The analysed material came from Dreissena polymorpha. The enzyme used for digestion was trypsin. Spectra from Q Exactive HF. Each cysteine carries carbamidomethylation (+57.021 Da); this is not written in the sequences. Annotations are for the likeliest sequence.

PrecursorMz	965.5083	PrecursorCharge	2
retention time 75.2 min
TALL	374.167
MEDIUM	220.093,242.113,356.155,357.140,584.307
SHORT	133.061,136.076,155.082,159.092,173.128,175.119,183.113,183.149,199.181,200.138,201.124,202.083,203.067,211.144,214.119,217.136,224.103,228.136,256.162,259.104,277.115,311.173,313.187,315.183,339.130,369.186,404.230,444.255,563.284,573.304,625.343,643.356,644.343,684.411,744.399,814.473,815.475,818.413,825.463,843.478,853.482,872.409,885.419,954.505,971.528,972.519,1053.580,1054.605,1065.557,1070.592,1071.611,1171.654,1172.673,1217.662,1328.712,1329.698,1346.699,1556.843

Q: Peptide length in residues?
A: The peptide has 17 residues.

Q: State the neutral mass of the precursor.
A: Multiplying (m/z − 1.00728) by 2 gives a neutral mass of 1929.002 Da.

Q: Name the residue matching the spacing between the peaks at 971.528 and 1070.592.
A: gap=99.064; residue=valine (V); residue mass=99.068

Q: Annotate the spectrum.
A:
ion	m/z
y_1	133.061
int(PG)	155.082
imm W	159.092
a_2	173.128
b_2-H2O	183.113
int(PL-CO)	183.149
int(VQ-CO)	200.138
b_2	201.124
y_2-H2O	202.083
y_2-NH3	203.067
int(PL)	211.144
y_2	220.093
int(PGS-H2O)	224.103
int(VQ)	228.136
int(PGS)	242.113
y_3-H2O	259.104
y_3	277.115
int(WK)	315.183
y_4-H2O	356.155
y_4-NH3	357.140
b_3-H2O	369.186
y_4	374.167
y_6	584.307
b_5-H2O	625.343
b_5	643.356
b_6	744.399
a_7	815.475
b_7-H2O	825.463
b_7	843.478
b_8-NH3	954.505
b_8	971.528
b_9-NH3	1053.580
b_9	1070.592
b_10	1217.662
b_11-H2O	1328.712
b_11-NH3	1329.698
b_11	1346.699
b_13	1556.843

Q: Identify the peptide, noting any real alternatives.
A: {"VTWKQTVQVFEPLPGSN": 0.99}

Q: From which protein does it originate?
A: Cystatin (DPMN_056876, A0A9D4CTD3), residues 45 to 61.

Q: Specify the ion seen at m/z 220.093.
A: m/z 220.093 represents y_2, namely the last 2 residues (SN), charge 1+.

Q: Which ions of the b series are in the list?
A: b2, b5, b6, b7, b8, b9, b10, b11 and b13.

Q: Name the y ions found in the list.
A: y1, y2, y3, y4 and y6.